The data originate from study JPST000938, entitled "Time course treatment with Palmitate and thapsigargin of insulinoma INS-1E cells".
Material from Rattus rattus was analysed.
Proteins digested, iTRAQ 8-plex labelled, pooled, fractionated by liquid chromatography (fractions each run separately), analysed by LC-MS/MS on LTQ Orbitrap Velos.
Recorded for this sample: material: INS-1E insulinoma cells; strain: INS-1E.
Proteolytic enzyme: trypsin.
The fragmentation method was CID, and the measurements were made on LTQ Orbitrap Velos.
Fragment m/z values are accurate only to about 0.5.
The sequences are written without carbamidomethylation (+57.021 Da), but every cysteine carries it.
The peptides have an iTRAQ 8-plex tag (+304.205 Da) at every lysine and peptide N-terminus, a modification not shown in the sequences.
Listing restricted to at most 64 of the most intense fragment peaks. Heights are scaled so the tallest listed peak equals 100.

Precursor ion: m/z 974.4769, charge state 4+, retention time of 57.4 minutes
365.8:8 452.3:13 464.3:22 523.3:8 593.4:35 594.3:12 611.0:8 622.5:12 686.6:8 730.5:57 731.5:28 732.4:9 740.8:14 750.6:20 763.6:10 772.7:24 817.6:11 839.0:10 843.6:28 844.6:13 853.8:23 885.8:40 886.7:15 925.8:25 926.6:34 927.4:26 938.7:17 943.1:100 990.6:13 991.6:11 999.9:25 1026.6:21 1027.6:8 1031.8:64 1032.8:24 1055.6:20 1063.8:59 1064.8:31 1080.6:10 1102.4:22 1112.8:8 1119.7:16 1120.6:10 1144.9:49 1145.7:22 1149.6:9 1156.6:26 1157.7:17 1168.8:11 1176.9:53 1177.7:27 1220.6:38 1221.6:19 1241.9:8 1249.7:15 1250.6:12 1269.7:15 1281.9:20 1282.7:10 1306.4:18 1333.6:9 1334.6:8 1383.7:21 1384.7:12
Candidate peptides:
  M[Dioxidation]AVQFELEDLNMRPDPEPLLTEM[Oxidation]IHEAAFR - unlikely
  MAVQFELEDLNM[Dioxidation]RPDPEPLLTEM[Oxidation]IHEAAFR - unlikely
These differ only in where the modification sits.
Neutral mass: 3893.878 Da
Fragment assignments (top candidate): 365.8: y_6++; 464.3: y_4; 593.4: y_5; 594.3: y_5 isotope; 611.0: y_10++; 730.5: y_6; 731.5: y_6 isotope; 772.7: y_13++; 843.6: y_7; 844.6: y_7 isotope; 885.8: y_15++; 943.1: y_16++; 990.6: y_8; 1063.8: b_15++; 1119.7: y_9; 1120.6: y_9 isotope; 1144.9: b_26+++; 1176.9: b_17++; 1220.6: y_10; 1221.6: y_10 isotope; 1281.9: b_19++; 1306.4: y_22++; 1333.6: y_11; 1334.6: y_11 isotope